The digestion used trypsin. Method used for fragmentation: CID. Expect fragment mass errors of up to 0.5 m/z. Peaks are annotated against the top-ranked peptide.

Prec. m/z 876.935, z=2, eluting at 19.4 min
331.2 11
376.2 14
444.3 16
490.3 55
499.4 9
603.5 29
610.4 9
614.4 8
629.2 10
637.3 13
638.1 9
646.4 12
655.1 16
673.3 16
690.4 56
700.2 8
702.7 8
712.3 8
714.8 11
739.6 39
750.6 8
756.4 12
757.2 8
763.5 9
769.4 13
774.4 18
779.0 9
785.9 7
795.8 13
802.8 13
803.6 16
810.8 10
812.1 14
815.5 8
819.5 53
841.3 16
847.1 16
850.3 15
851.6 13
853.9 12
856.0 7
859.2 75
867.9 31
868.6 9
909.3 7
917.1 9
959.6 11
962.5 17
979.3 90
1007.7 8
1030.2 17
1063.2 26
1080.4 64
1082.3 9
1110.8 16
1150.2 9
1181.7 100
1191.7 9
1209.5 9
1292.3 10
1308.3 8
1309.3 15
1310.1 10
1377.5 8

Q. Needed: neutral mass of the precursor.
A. The calculation (m/z − 1.00728) × 2 returns 1751.855 Da.

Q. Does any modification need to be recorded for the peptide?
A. Yes. Modification(s): carbamidomethylation on C8 and a TMT 6/10/11-plex tag on K13.

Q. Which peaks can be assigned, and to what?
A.
| m/z | ion |
|---|---|
| 376.2 | y1 +K[+229.1629] |
| 490.3 | y2 +N |
| 603.5 | y3 +L |
| 690.4 | y4 +S |
| 819.5 | y5 +E |
| 979.3 | y6 +C[+57.0215] |
| 1080.4 | y7 +T |
| 1181.7 | y8 +T |
| 769.4 | y11^2 +DLQ |
| 331.2 | b3 +NTD |
| 444.3 | b4 +L |
| 673.3 | b6 +QT |
| 774.4 | b7 +T |
| 1063.2 | b9 +C[+57.0215]E |
| 1377.5 | b12 +SLN |
| 962.5 | y6-NH3 |
| 702.7 | y10-H2O^2 |
| 756.4 | b7-H2O |
| 655.1 | b6-H2O or y9^2 |
| 867.9 | p-H2O^2 |

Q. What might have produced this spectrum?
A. NTDLQTTC[+57.0215]ESLNK[+229.1629]
Assignment confidence: near certain, 99%

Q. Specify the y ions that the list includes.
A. y1, y2, y3, y4, y5, y6, y7, y8 and y11.

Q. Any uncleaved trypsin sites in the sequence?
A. Count: 0.

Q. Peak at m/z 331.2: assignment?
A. The peak at m/z 331.2 is assigned to b3, which represents the first 3 residues (NTD), charge 1+.

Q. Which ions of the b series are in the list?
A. b3, b4, b6, b7, b9 and b12.